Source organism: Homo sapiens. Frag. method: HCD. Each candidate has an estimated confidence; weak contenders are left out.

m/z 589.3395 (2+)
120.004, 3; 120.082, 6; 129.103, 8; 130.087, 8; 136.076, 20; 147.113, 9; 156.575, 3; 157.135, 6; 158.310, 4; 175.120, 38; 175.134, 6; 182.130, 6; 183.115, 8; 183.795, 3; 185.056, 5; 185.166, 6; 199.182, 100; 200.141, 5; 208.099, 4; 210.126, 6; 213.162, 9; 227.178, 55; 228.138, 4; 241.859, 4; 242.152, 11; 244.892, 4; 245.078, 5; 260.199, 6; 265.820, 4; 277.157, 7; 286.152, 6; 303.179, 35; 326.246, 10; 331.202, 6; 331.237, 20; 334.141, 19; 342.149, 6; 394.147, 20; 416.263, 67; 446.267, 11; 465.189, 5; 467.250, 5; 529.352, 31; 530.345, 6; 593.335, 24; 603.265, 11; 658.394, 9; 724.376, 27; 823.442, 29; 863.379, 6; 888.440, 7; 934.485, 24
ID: LLQVMFDALK [99%]
Elemental formula: C55H92N12O14S
Error: +5.8 ppm
Explained intensity: 52%
From protein: Protein unc-45 homolog A (UNC45A, Q9H3U1)
Organism: Homo sapiens
Observed mass: 1176.664 Da
Residues the ladder does not order: none
Fragment assignments: y(1) +K 147.113 | y(2) +L 260.199 | y(3) +A 331.237 | y(4) +D 446.267 | y(5) +F 593.335 | y(6) +M 724.376 | y(7) +V 823.442 | b(2) +LL 227.178 | y(1)-H2O 129.103 | y(1)-NH3 130.087 | y(8)-NH3 934.485 | y(8)-H2O 2+ 467.250 | a(2) 199.182 | internal QV-CO 200.141 | internal QV 228.138 | internal LQ 242.152 | internal FDA 334.141 | internal MFD 394.147 | imm. F 120.082